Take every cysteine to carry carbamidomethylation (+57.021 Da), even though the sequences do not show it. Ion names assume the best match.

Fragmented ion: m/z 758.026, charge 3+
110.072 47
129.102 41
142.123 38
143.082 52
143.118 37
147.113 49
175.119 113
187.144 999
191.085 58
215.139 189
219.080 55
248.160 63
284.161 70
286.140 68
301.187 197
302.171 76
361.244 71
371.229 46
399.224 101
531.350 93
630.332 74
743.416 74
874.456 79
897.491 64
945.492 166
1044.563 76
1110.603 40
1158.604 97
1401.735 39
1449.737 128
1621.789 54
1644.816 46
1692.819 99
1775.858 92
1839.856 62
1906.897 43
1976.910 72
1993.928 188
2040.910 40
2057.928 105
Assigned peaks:
- 187.14: a2
- 215.14: b2
- 1993.93: y20-64
- 945.49: y9
- 1449.74: y14
- 175.12: y1
- 2057.93: y20
- 1692.82: y17
- 1158.60: y11
- 1775.86: y18-64
- 874.46: y8
- 1044.56: y10
- 302.17: b3
- 630.33: y6
- 743.42: y7
- 284.16: b3-18
- 1839.86: y18
- 191.09: int. SM-28
- 219.08: int. SM
- 1621.79: y16
- 110.07: imm(H)
- 1906.90: y19-64
- 2040.91: y20-17
Best candidate: TISMM[Oxidation]AGDGPHNVAMLNNGAVR, 75%; alternatively TISM[Oxidation]MAGDGPHNVAMLNNGAVR, 20%
Too few site-determining ions to place the modification firmly.

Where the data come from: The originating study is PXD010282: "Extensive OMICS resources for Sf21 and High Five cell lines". The study's record names Spodoptera frugiperda and Trichoplusia ni. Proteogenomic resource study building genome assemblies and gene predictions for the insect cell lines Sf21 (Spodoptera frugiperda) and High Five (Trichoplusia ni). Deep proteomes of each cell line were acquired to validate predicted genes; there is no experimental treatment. Experimental condition: strain: Sf21; material: cells; extract: tryptic peptides, high pH reversed-phase prefractionated; method: MaxQuant Andromeda peak list, HCD FTMS. Enzyme: trypsin. Where isotope peaks gave a fragment's charge, it was converted to its singly charged m/z.